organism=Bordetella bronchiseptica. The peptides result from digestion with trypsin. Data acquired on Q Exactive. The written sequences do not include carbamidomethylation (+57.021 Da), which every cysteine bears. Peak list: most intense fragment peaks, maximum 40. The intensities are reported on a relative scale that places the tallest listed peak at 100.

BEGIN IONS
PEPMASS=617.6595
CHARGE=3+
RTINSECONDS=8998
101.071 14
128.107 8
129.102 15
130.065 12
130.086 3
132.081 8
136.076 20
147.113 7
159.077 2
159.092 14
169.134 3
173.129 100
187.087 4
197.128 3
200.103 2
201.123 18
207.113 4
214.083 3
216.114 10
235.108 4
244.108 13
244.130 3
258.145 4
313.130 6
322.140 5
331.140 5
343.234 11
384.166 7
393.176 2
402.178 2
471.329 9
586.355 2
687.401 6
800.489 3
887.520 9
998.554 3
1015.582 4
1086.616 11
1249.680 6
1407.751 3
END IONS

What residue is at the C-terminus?
That is lysine (K).

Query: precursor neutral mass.
First m/z − 1.00728, then × 3: 1849.957 Da.

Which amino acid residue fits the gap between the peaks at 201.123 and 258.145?
The separation is 57.022, consistent with glycine (G) at residue mass 57.021.

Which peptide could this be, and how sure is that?
1. TVGWSAYAQSLTDKPVK - 0.99

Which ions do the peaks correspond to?
Q immonium: 101.071
y1-H2O: 129.102
y1-NH3: 130.086
Y immonium: 136.076
y1: 147.113
int(SA): 159.077
W immonium: 159.092
int(PV-CO): 169.134
a2: 173.129
int(PV): 197.128
int(AQ): 200.103
b2: 201.123
int(AY-CO): 207.113
int(GW-CO): 216.114
int(AY): 235.108
int(GW): 244.108
int(DK): 244.130
b3: 258.145
int(GWS-H2O): 313.130
int(SAY): 322.140
int(GWS): 331.140
y3: 343.234
int(SAYA): 393.176
int(GWSA): 402.178
y4: 471.329
y5: 586.355
y6: 687.401
y7: 800.489
y8: 887.520
y9-NH3: 998.554
y9: 1015.582
y10: 1086.616
y11: 1249.680
y13: 1407.751

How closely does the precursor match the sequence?
Compared with the calculated m/z (617.6597), the error amounts to -0.4 ppm.

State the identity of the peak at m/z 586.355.
You are looking at y5 at m/z 586.355, which corresponds to the last 5 residues (DKPVK), charge 1+.

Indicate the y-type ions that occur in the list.
y1, y3, y4, y5, y6, y7, y8, y9, y10, y11 and y13.